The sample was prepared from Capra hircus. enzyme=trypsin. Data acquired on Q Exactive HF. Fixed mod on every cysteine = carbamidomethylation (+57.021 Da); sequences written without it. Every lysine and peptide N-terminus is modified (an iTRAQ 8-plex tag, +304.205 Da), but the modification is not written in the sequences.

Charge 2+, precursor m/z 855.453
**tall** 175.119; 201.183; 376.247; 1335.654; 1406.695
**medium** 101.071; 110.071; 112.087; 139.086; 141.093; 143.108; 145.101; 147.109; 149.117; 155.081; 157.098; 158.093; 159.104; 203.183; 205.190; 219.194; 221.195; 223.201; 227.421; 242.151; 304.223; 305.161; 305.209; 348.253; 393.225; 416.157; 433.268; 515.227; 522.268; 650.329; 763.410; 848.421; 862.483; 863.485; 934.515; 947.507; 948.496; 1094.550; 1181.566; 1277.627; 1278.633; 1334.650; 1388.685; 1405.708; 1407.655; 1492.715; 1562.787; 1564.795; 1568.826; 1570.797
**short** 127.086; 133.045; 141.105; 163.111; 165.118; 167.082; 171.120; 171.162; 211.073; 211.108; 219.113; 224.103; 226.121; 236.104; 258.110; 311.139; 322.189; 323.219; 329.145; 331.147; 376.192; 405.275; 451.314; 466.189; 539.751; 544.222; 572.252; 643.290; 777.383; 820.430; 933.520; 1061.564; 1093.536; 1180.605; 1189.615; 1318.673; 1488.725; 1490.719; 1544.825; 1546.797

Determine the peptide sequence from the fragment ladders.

Precursor record: m/z 855.453 | charge 2+ | neutral mass 1708.891 Da.

With water plus a proton (19.018) as the starting point, the y ladder from the C-terminus reads:
y1 175.119: +156.101 = R
y2 322.189: +147.070 = F
y3 393.225: +71.036 = A
y4 522.268: +129.043 = E
y5 650.329: +128.061 = Q
y6 763.410: +113.081 = L/I
y7 862.483: +99.073 = V
y8 933.520: +71.037 = A
y9 1093.536: +160.016 = C(+57.02)
y11 1277.627: +184.091 = perhaps P + S (order unknown)
y12 1334.650: +57.023 = G
What is left from the last y ion to MH+: 375.25 = A with the terminal +304.21

b series, read from the N-terminus, beginning at a proton (1.007):
b1 376.247: +375.240 = A with the terminal +304.21
b2 433.268: +57.021 = G
b? 777.383: +344.115 = an unresolved gap
b? 848.421: +71.038 = A
b? 947.507: +99.086 = V

That gives AG[gap 184.091]CAVLQEAFR; these steps do not settle the rest. Each L may be isoleucine.

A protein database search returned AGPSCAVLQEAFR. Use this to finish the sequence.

PS weighs 184.085, for the gap of 184.091.
Total: 1708.887 Da calculated, 1708.891 Da from the precursor.

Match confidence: 0.99
Marked peaks: 101.07 is Imm-Q; 112.09 is Imm-R-NH3; 133.05 is Imm-C(cam); 158.09 is y1-NH3; 175.12 is y1; 305.16 is y2-NH3; 322.19 is y2; 329.15 is QEA internal; 348.25 is a1; 376.19 is y3-NH3; 376.25 is b1; 393.23 is y3; 405.28 is a2; 416.16 is PSCA internal; 433.27 is b2; 515.23 is PSCAV internal; 522.27 is y4; 650.33 is y5; 763.41 is y6; 777.38 is b5; 820.43 is a6; 848.42 is b6; 862.48 is y7; 863.49 is y7 iso1; 933.52 is y8; 947.51 is b7; 1093.54 is y9; 1277.63 is y11; 1334.65 is y12